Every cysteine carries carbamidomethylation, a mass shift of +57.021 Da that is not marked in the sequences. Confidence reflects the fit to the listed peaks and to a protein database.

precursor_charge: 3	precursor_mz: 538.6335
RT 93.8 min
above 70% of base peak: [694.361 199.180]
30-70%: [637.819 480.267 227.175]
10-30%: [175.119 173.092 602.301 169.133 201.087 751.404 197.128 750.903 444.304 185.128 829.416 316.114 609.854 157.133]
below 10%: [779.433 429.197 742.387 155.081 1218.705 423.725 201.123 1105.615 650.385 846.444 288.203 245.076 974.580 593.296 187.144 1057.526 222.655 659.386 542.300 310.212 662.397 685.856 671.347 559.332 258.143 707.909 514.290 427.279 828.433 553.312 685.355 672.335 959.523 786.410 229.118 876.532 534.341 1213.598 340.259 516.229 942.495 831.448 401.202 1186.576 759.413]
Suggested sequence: LLLAEDLSAEDLRR [very high, 99%]
Modifications: none; Molecular formula: C69H120N20O24; Theoretical neutral mass: 1612.8784 Da; Error: +0.1 ppm; Cleavages seen: 10 of 13; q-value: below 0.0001; Source protein: ATPase, AAA family (SPO2512, Q5LQH8); Residues: 234-247; Order not fixed by the main ion series: E5-D6, A9-E10, L12-R13
Identified fragments: y1 = 175.119 | y3 = 444.304 | y3(2+) = 222.655 | y4 = 559.332 | y6 = 759.413 | y7 = 846.444 | y7(2+) = 423.725 | y8 = 959.523 | y8(2+) = 480.267 | y10(2+) = 602.301 | y11(2+) = 637.819 | y12(2+) = 694.361 | y13(2+) = 750.903 | b2 = 227.175 | b3 = 340.259 | y3-NH3 = 427.279 | y4-NH3 = 542.300 | y5-NH3 = 671.347 | y6-NH3 = 742.387 | y7-H2O = 828.433 | y7-NH3 = 829.416 | y8-NH3 = 942.495 | y9-NH3 = 1057.526 | y10-NH3 = 1186.576 | y10-H2O(2+) = 593.296 | y12-H2O(2+) = 685.355 | a2 = 199.180 | int. LA-CO = 157.133 | int. AE-CO = 173.092 | int. LA = 185.128 | int. AE = 201.087 | int. LS = 201.123 | int. DL = 229.118 | int. ED = 245.076 | int. AED = 316.114 | int. LSAE = 401.202 | int. LAED = 429.197 | y12-H2O(2+) isotope = 685.856 | y13(2+) isotope = 751.404

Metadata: Organisms in this study: Alteromonas macleodii and Ruegeria pomeroyi DSS-3. The sample: strain: DSS-3; material: cells; medium: acetate. Protein digestion was performed with trypsin. Measurements were performed with Orbitrap Fusion as the instrument.